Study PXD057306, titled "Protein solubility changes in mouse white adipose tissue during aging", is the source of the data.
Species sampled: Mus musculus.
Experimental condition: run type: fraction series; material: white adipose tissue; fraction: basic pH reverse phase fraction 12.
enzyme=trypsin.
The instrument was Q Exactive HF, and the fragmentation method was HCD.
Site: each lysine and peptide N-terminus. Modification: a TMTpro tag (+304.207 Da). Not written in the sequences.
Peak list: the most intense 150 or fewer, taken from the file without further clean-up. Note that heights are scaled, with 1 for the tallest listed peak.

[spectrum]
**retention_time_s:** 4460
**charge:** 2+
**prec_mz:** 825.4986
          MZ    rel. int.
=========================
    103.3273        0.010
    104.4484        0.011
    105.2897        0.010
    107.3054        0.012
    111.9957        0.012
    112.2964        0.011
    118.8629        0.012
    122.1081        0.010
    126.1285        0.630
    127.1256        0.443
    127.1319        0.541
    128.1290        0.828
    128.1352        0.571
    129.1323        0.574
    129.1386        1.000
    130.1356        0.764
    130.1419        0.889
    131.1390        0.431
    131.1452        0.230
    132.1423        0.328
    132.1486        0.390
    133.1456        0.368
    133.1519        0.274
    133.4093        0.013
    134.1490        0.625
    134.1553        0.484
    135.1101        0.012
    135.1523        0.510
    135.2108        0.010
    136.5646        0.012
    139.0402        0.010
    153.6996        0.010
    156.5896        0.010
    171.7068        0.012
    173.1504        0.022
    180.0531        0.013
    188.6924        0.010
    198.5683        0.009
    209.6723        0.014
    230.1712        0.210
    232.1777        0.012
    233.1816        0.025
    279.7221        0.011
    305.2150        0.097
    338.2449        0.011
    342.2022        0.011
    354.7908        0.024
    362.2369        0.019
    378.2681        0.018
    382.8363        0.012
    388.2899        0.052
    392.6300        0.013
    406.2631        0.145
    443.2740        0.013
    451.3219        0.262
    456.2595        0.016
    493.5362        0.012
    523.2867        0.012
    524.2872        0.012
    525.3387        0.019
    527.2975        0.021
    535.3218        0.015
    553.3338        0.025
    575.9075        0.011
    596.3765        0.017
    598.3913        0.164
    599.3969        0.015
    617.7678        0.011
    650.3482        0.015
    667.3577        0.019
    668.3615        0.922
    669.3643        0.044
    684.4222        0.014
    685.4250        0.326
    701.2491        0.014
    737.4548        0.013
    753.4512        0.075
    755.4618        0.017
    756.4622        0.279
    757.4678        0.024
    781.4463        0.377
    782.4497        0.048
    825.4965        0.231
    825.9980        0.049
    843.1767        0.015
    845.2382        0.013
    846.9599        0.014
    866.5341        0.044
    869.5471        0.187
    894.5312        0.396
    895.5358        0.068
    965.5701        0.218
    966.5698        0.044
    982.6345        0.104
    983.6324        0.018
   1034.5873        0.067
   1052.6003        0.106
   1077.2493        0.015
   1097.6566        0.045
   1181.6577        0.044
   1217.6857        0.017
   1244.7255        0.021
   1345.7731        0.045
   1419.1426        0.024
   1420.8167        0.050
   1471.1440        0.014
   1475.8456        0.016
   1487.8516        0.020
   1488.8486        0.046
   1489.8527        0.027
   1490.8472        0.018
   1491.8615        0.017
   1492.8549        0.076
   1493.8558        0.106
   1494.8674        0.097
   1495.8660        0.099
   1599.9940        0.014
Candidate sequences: {"TFDILASFK": 0.99}
Precursor mass error: +8.5 ppm | Bonds covered: 8 of 8 | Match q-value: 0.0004 | Measured neutral mass: 1648.983 Da | Residues the ladder does not order: none
Fragment matches: 126.13 is tag reporter, 127.13 is tag reporter, 127.13 is tag reporter, 128.13 is tag reporter, 128.14 is tag reporter, 129.13 is tag reporter, 129.14 is tag reporter, 130.14 is tag reporter, 130.14 is tag reporter, 131.14 is tag reporter, 131.15 is tag reporter, 132.14 is tag reporter, 132.15 is tag reporter, 133.15 is tag reporter, 133.15 is tag reporter, 134.15 is tag reporter, 134.16 is tag reporter, 135.15 is tag reporter, 305.22 is intact tag, 342.20 is internal-DIL, 378.27 is a1, 406.26 is b1, 451.32 is y1, 525.34 is a2, 535.32 is b2-H2O, 553.33 is b2, 598.39 is y2, 599.40 is y2 iso1, 650.35 is b3-H2O, 668.36 is b3, 669.36 is b3 iso1, 685.43 is y3, 753.45 is a4, 756.46 is y4, 757.47 is y4 iso1, 781.45 is b4, 782.45 is b4 iso1, 825.50 is precursor++, 826.00 is precursor++ iso1, 866.53 is a5, 869.55 is y5, 894.53 is b5, 895.54 is b5 iso1, 965.57 is b6, 966.57 is b6 iso1, 982.63 is y6, 983.63 is y6 iso1, 1034.59 is b7-H2O, 1052.60 is b7, 1097.66 is y7, 1181.66 is b8-H2O, 1244.73 is y8